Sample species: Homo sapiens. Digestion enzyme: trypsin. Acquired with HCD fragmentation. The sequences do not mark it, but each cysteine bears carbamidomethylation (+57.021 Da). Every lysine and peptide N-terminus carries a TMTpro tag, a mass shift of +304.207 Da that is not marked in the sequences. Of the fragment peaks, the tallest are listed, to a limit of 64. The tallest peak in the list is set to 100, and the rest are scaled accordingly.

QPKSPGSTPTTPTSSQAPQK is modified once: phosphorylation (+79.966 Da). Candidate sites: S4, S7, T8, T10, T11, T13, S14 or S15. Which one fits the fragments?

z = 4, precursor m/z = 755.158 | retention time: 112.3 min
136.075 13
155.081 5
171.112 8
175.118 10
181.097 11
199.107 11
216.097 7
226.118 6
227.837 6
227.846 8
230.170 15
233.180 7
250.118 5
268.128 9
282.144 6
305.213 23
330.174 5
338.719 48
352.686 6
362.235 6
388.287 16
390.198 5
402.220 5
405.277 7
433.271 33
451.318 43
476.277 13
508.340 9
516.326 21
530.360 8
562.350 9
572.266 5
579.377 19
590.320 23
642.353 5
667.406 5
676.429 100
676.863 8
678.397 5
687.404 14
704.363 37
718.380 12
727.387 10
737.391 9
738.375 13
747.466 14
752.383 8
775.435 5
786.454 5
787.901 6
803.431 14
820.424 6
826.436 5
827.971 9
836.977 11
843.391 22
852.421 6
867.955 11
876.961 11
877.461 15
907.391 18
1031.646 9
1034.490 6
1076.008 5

Ion evidence (b6++ at 642.353 and y14++ at 867.955) fits S4, not S7. S4 fits b6++ at 642.353 and y14++ at 867.955; the alternative, T8, fails to. A fit to b6++ at 642.353 and y14++ at 867.955 is obtained with S4 and not with T10. QPKS[Phospho]PGSTPTTPTSSQAPQK, with S4 as the site.

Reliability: near certain
Annotated peaks:
155.081 int(PG)
171.112 int(TP-CO)
181.097 int(TP-H2O)
199.107 int(TP)
216.097 int(SQ)
226.118 int(PQ)
305.213 whole tag
338.719 y3++
405.277 a1
433.271 b1
451.318 y1
516.326 b4-H3PO4++
530.360 int(PK)
562.350 y2-NH3
572.266 int(PTSSQA)
579.377 y2
642.353 b6++
676.429 y3
676.863 b7-H2O++
687.404 b8-H3PO4++
727.387 b8-H2O++
747.466 y4
786.454 b10-H3PO4++
826.436 b10-H2O++
836.977 b11-H3PO4++
867.955 y14++
876.961 b11-H2O++
877.461 b11-H2O++ isotope
1031.646 b4-H3PO4
Likely co-fragmented peptide: GNNNVM[Oxidation]SNYEAYKPSTGAM[Oxidation]GDR, charge 4, m/z 754.86; its peaks: y1 175.118, b2 476.277, b3 590.320, b4 704.363, b5 803.431, y9 907.391